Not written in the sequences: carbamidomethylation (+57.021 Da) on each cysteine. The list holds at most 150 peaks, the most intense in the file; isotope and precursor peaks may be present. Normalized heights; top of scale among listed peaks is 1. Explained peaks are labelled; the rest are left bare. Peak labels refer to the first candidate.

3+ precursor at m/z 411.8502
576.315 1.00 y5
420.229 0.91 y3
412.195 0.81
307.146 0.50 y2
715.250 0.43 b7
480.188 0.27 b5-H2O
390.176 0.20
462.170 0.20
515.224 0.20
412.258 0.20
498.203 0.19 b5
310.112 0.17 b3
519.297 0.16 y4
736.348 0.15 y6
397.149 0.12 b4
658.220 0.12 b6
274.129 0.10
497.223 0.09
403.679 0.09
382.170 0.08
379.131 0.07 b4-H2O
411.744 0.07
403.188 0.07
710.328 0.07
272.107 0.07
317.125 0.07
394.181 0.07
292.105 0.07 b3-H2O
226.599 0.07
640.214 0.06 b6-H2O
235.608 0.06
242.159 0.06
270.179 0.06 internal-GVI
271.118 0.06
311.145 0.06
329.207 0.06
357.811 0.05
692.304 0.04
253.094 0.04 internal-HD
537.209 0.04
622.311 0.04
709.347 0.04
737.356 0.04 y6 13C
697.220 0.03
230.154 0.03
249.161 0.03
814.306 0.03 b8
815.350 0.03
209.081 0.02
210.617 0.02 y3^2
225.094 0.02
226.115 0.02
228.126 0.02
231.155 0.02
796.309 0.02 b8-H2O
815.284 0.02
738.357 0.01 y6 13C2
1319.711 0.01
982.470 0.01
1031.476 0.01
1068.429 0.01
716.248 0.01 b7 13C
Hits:
#1 GHDSTCGVICK [secure]
PTMs: only the fixed ones; Stretches of unproven order: G1-D3, C10-K11

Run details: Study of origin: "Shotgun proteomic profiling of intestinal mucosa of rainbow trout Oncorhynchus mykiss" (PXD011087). organism=Oncorhynchus mykiss. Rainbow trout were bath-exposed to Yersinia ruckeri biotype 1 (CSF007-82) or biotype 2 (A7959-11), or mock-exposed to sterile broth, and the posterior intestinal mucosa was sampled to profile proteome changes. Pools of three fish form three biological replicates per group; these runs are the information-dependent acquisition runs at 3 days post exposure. Sample conditions: material: posterior intestinal mucosa; treatment: Yersinia ruckeri biotype 1 (CSF007-82) bath exposure; time: 3 days post exposure; extract: FASP tryptic digest. Protease used: trypsin. MS instrument: TripleTOF 5600.